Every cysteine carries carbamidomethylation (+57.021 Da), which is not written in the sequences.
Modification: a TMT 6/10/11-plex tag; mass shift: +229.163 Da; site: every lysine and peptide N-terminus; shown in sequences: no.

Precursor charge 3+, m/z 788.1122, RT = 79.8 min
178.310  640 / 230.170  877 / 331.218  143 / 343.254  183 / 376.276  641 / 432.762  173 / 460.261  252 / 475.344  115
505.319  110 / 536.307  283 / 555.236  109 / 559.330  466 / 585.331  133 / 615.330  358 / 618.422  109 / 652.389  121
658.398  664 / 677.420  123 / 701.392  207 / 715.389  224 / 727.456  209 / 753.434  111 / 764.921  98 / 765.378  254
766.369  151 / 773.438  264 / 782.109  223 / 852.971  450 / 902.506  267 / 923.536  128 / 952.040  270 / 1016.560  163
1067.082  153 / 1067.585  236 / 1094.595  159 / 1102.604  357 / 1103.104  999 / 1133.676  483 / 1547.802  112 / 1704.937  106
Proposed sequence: TEVVPTCGRPLGLTFEK
Conf.: secure, 99%
Modifications: only the fixed ones
Elemental formula: C100[13C]8H178N24[15N]2O30S
Monoisotopic mass: 2361.3132 Da
Matched intensity: 52%
Bonds covered: 10 of 16
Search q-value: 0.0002
Precursor neutral mass: 2361.315 Da
Order not shown by the fragments: P5-R9, P10-L11, G12-L13
Labelled peaks: 376.276 is y1, 505.319 is y2, 652.389 is y3, 753.434 is y4, 923.536 is y6, 1133.676 is y8, 1704.937 is y13, 852.971 is y13++, 902.506 is y14++, 952.040 is y15++, 1016.560 is y16++, 331.218 is b1, 460.261 is b2, 559.330 is b3, 658.398 is b4, 615.330 is b9++, 782.109 is p-H2O+++, 230.170 is cleaved tag

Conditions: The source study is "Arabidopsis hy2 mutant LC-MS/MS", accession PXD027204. Sample species: Arabidopsis thaliana. Sample details: strain: Col-4; material: seedlings; genotype: wild type; medium: half-strength Murashige and Skoog, 1% sucrose, agar; fraction: 5. Cleaved with trypsin. Recorded with HCD fragmentation (instrument: Orbitrap Fusion Lumos).